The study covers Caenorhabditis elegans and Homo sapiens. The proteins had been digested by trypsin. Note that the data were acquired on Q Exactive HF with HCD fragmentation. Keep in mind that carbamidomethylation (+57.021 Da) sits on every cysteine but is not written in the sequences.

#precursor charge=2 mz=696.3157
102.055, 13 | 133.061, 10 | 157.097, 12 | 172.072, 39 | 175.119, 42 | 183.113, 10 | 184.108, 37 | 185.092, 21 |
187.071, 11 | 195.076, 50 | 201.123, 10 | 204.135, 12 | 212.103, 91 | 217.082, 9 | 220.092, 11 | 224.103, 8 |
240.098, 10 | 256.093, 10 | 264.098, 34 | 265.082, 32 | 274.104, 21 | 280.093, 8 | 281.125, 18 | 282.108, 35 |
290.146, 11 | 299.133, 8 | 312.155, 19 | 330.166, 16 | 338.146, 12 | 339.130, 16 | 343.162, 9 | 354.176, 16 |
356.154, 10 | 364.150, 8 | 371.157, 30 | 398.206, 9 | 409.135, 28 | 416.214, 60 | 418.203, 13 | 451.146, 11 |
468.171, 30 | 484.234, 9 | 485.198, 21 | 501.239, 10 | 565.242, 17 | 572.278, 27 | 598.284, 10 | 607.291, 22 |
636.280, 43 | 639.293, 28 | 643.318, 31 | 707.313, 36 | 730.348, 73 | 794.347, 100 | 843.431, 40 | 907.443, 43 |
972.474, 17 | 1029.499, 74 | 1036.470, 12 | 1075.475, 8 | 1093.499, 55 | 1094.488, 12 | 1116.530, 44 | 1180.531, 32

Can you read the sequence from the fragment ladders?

Precursor m/z = 696.3157, charge = 2+, neutral mass = 1390.617 Da.

Reading from the C-terminal end, the y series starts at water plus a proton (19.018):
y1 175.119: +156.101 = R
y2 290.146: +115.027 = D
y3 418.203: +128.057 = Q
y4 565.242: +147.039 = M(+15.99)
y5 636.280: +71.038 = A
y6 707.313: +71.033 = A
y7 794.347: +87.034 = S
y8 907.443: +113.096 = L/I
y9 1036.470: +129.027 = E
y10 1093.499: +57.029 = G
y11 1180.531: +87.032 = S
From: last y ion; to: whole peptide (MH+); difference: 211.09 = a gap, perhaps N + P

b ions read from the N-terminal end; the starting point is a proton (1.007):
b2 212.103: +211.096 = a gap, perhaps N + P
b3 299.133: +87.030 = S
b4 356.154: +57.021 = G
b5 485.198: +129.044 = E
b6 598.284: +113.086 = L/I

Together the steps give [gap 211.096]SGELSAAM(+15.99)QDR, with each open stretch written as its mass. I and L are not distinguished.

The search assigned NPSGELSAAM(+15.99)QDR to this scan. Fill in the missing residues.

211.096: NP, 211.096 by calculation
Whole peptide: calculated 1390.615 Da, measured 1390.617.

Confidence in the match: 0.99
Ions assigned:
E immonium	102.055
internal PS-28	157.097
y1	175.119
internal LS-18	183.113
a2	184.108
internal PS	185.092
internal GE	187.071
b2-17	195.076
internal LS	201.123
b2	212.103
internal SGE-18	256.093
internal SGE	274.104
b3-18	281.125
b3-17	282.108
y2	290.146
b3	299.133
internal ELS-18	312.155
internal ELS	330.166
b4-18	338.146
b4-17	339.130
b4	356.154
internal PSGE	371.157
y3	418.203
b5-17	468.171
b5	485.198
y4-64	501.239
y4	565.242
y5-64	572.278
b6	598.284
y12-64^2+	607.291
y5	636.280
y12^2+	639.293
y6-64	643.318
y6	707.313
y7-64	730.348
y7	794.347
y8-64	843.431
y8	907.443
y9-64	972.474
y10-64	1029.499
y9	1036.470
y10-18	1075.475
y10	1093.499
y11-64	1116.530
y11	1180.531